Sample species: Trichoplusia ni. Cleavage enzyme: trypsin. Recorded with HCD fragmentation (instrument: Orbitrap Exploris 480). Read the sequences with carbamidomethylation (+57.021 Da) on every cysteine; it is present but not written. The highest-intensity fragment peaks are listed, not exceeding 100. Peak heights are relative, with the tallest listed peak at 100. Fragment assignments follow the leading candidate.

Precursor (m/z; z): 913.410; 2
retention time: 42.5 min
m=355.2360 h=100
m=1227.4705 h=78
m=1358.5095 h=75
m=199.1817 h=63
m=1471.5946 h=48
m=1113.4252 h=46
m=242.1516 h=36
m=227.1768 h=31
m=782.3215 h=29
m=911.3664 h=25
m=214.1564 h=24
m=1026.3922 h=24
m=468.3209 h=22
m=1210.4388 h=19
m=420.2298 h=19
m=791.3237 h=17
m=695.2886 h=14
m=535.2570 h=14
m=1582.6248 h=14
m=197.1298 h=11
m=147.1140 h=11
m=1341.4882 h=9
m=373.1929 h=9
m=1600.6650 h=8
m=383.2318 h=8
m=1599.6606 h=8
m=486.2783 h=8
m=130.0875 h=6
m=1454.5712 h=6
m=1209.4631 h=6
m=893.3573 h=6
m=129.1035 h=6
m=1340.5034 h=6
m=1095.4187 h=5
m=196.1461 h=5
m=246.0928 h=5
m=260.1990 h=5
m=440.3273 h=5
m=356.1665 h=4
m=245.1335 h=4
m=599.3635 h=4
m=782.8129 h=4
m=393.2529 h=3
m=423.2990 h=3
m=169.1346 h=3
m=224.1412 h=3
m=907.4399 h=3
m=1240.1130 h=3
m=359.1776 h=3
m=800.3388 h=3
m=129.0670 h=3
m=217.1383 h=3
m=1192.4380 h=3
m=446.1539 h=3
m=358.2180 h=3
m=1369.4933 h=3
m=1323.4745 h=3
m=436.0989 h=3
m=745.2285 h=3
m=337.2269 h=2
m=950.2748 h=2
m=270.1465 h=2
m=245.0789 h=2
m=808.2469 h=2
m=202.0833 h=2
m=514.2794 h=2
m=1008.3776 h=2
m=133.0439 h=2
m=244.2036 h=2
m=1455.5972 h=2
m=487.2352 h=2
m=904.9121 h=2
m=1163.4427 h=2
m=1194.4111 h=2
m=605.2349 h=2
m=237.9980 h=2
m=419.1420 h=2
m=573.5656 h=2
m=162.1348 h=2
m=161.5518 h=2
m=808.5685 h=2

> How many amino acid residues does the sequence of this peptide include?
Its length is 15 residues.

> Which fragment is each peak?
355.2360 (b3); 1227.4705 (y10); 1358.5095 (y11); 199.1817 (a2); 1471.5946 (y12); 1113.4252 (y9); 242.1516 (internal-IQ); 227.1768 (b2); 782.3215 (y6); 911.3664 (y7); 214.1564 (internal-IQ-CO); 1026.3922 (y8); 468.3209 (b4); 1210.4388 (y10-NH3); 420.2298 (y3); 791.3237 (y13-H2O++); 695.2886 (y5); 535.2570 (y4); 1582.6248 (y13-NH3); 147.1140 (y1); 1341.4882 (y11-NH3); 373.1929 (internal-QLM); 1600.6650 (y13 13C); 1599.6606 (y13); 486.2783 (internal-IQLM); 130.0875 (y1-NH3); 1454.5712 (y12-NH3); 1209.4631 (y10-H2O); 893.3573 (y7-H2O); 129.1035 (y1-H2O); 1340.5034 (y11-H2O); 1095.4187 (y9-H2O); 246.0928 (internal-MN); 260.1990 (y2); 440.3273 (a4); 245.1335 (internal-LM); 599.3635 (b5); 359.1776 (internal-LMN); 217.1383 (internal-LM-CO); 446.1539 (internal-NSDE); 436.0989 (internal-CDC); 337.2269 (b3-H2O); 245.0789 (internal-DE); 202.0833 (internal-NS); 1008.3776 (y8-H2O); 133.0439 (imm C(cam)); 487.2352 (internal-QLMN); 605.2349 (y10-H2O++); 419.1420 (internal-SDES)

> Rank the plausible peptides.
LIQLMNSDESCDCIK (very high)

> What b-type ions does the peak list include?
b2, b3, b4 and b5.

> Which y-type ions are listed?
y1, y2, y3, y4, y5, y6, y7, y8, y9, y10, y11, y12 and y13.